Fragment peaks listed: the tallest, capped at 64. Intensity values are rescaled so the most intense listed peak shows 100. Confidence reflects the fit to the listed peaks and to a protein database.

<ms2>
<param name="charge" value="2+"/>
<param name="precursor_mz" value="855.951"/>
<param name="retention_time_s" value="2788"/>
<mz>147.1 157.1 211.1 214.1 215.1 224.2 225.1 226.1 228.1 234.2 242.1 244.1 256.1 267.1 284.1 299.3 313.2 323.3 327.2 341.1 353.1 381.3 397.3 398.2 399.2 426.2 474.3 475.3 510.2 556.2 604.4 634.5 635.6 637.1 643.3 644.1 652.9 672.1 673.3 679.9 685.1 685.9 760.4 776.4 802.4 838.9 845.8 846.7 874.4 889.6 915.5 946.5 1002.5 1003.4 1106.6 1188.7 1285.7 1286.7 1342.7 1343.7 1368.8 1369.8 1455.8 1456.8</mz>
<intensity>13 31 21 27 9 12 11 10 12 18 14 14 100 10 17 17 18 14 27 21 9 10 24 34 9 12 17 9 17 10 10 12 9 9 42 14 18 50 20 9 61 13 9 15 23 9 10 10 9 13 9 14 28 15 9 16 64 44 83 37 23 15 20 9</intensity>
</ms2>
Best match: GVVLGPGESLEYIYSK
Probability correct: 0.99
PTMs: none; Calculated monoisotopic mass: 1709.8876 Da; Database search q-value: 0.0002; Source protein: Shikimate kinase (aroK, B8I5U0); Organism: Ruminiclostridium cellulolyticum; Neutral mass: 1709.887 Da
Fragment assignments:
ion	m/z
y1	147.1
y2	234.2
y3	397.3
y4	510.2
y5	673.3
y6	802.4
y7	915.5
y8	1002.5
y10	1188.7
y11	1285.7
y11²⁺	643.3
y12	1342.7
y12²⁺	672.1
y13	1455.8
b2	157.1
b3	256.1
b5	426.2
a3	228.1
a5	398.2
y8 M+1	1003.4
y11 M+1	1286.7
y12 M+1	1343.7
y13 M+1	1456.8

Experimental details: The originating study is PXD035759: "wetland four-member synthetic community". Recorded for this sample: organism: Ruminiclostridium cellulolyticum + Desulfovibrio vulgaris + Methanospirillum hungatei + Methanosaeta concilii; strain: H10 + Hildenborough + JF-1 + GP6; material: cells (quad-culture cell pellet); medium: modified VM medium with 10 g/L cellulose. Digest: trypsin. How were the spectra acquired? On LTQ Orbitrap Elite, using HCD. Fragments were measured at unit resolution, so match them within 0.5 m/z.